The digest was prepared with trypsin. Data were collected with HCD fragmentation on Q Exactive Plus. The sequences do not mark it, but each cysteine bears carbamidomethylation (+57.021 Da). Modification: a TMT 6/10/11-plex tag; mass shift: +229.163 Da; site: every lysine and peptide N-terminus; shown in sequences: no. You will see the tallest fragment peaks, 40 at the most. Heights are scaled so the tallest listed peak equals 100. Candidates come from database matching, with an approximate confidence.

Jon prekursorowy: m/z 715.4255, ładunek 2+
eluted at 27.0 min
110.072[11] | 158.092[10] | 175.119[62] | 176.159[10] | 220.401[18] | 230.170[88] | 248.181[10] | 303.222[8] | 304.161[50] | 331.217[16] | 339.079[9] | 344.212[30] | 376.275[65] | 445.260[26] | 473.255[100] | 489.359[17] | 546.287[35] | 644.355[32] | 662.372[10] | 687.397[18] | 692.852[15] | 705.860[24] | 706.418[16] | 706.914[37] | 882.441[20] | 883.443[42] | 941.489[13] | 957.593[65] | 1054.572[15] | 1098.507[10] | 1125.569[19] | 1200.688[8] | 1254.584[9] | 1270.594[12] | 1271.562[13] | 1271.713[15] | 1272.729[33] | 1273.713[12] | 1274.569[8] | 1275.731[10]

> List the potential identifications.
NEPGSNLIK
Assignment confidence: secure

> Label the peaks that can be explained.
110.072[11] [?] | 158.092[10] [?] | 175.119[62] [?] | 176.159[10] [?] | 220.401[18] [?] | 230.170[88] [intact tag] | 248.181[10] [?] | 303.222[8] [?] | 304.161[50] [?] | 331.217[16] [?] | 339.079[9] [?] | 344.212[30] [b1] | 376.275[65] [y1] | 445.260[26] [a2] | 473.255[100] [b2] | 489.359[17] [y2] | 546.287[35] [?] | 644.355[32] [?] | 662.372[10] [?] | 687.397[18] [?] | 692.852[15] [?] | 705.860[24] [?] | 706.418[16] [p-H2O(2+)] | 706.914[37] [p-NH3(2+)] | 882.441[20] [?] | 883.443[42] [?] | 941.489[13] [b7] | 957.593[65] [y7] | 1054.572[15] [b8] | 1098.507[10] [?] | 1125.569[19] [?] | 1200.688[8] [?] | 1254.584[9] [?] | 1270.594[12] [?] | 1271.562[13] [?] | 1271.713[15] [?] | 1272.729[33] [?] | 1273.713[12] [?] | 1274.569[8] [?] | 1275.731[10] [?]